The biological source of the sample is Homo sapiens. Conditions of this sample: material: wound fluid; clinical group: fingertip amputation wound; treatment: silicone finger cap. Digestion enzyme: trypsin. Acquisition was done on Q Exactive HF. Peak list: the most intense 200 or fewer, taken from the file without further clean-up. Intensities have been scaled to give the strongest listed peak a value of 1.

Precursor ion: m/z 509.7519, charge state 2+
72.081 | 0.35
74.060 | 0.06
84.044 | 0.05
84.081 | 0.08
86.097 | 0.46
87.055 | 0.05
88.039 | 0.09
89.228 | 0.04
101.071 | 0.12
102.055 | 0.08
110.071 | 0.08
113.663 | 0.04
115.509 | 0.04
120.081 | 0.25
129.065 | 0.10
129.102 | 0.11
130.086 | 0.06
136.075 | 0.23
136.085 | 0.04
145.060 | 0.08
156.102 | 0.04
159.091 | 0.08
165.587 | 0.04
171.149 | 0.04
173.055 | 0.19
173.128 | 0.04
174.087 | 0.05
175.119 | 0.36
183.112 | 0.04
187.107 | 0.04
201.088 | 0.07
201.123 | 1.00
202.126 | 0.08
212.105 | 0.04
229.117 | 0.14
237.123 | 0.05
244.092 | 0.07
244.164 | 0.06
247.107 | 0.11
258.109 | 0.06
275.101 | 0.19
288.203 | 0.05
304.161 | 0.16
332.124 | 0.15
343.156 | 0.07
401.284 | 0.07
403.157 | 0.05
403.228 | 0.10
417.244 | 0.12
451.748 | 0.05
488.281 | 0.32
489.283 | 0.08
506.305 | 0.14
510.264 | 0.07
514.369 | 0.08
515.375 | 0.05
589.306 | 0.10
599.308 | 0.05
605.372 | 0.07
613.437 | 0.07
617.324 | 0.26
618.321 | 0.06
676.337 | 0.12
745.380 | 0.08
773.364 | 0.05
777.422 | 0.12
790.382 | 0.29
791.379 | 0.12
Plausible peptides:
  DINSWVER	99%
Molecular formula: C44H67N13O15; Share of listed intensity explained: 45%; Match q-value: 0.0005; Protein match: Serpin B10 (SERPINB10, P48595); Protein positions: 153-160; Observed mass: 1017.489 Da; Stretches of unproven order: D1-I2
Fragment assignments: 72.081 [imm. V] | 84.044 [imm. E-H2O] | 86.097 [imm. L/I] | 87.055 [imm. N] | 88.039 [a1] | 102.055 [imm. E] | 159.091 [imm. W] | 175.119 [y1] | 201.123 [a2] | 202.126 [a2 isotope] | 229.117 [b2] | 304.161 [y2] | 343.156 [b3] | 403.228 [y3] | 589.306 [y4] | 676.337 [y5] | 790.382 [y6] | 791.379 [y6 isotope]